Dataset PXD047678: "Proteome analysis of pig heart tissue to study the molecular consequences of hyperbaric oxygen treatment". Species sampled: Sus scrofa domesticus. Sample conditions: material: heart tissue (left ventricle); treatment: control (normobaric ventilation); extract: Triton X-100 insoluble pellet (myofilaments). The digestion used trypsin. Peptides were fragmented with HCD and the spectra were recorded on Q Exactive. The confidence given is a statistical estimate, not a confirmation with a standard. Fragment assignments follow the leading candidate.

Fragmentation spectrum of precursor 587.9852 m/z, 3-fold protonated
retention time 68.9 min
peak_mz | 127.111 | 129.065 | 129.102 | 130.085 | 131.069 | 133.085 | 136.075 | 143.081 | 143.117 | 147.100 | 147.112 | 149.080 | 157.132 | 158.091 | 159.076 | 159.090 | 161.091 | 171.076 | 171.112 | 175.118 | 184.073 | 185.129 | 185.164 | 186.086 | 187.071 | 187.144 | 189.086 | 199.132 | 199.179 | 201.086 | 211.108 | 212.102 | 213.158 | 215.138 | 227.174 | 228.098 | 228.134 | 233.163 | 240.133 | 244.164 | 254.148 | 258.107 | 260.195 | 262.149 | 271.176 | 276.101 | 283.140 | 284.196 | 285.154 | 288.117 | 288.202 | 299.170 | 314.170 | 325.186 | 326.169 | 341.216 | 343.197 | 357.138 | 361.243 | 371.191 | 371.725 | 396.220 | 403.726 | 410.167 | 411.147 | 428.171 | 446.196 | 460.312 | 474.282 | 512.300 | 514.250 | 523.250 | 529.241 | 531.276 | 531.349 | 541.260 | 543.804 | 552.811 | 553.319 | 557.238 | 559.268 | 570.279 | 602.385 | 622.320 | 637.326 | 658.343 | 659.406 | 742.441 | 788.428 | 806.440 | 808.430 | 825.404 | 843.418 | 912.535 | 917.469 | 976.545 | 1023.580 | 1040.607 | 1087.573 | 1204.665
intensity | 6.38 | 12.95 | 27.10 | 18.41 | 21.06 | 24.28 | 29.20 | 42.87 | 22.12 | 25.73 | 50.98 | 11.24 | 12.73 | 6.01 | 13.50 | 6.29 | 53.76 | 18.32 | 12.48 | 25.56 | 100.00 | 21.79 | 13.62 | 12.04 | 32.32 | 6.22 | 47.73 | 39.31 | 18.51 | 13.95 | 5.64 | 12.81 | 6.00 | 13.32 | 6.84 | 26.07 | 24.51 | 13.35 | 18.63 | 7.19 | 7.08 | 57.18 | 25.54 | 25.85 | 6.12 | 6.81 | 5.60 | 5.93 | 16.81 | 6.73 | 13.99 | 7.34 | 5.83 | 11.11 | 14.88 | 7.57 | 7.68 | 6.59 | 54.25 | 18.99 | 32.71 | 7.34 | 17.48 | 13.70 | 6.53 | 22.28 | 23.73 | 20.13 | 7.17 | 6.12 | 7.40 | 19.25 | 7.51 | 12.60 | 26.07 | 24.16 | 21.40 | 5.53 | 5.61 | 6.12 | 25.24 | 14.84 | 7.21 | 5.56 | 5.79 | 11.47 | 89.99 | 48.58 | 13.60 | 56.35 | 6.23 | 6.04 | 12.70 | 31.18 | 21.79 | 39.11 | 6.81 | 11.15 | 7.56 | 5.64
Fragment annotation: [(147.11, "y1 +K"), (260.20, "y2 +L"), (361.24, "y3 +T"), (460.31, "y4 +V"), (531.35, "y5 +A"), (602.39, "y6 +A"), (659.41, "y7 +G"), (806.44, "y8 +M[+15.9949]"), (403.73, "y8^2+"), (976.55, "y10 +GL"), (552.81, "y11^2+ +Q"), (189.09, "b2 +ST"), (559.27, "b6"), (658.34, "b7 +V"), (843.42, "b9 +QG"), (129.10, "y1-H2O"), (130.09, "y1-NH3"), (742.44, "y8-CH4SO"), (788.43, "y8-H2O"), (371.73, "y8-CH4SO^2+"), (1040.61, "y11-CH4SO"), (1087.57, "y11-NH3"), (543.80, "y11-H2O^2+"), (171.08, "b2-H2O"), (228.10, "b3-H2O"), (357.14, "b4-H2O"), (541.26, "b6-H2O"), (825.40, "b9-H2O"), (161.09, "a2"), (531.28, "a6"), (258.11, "internal GEA"), (276.10, "internal M[+15.9949]GA"), (284.20, "internal ALV"), (285.15, "internal VQG"), (288.12, "internal TGE"), (299.17, "internal QGL"), (314.17, "internal EAL"), (341.22, "internal LVQ"), (343.20, "internal AAVT"), (371.19, "internal GEAL")]
Candidates, best first: {"STGEALVQGLM[+15.9949]GAAVTLK": 0.99}
Precursor mass error: -0.3 ppm
Bond coverage: 13 of 17
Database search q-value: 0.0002
Neutral mass: 1760.934 Da
Stretches of unproven order: S1-T2, G3-L6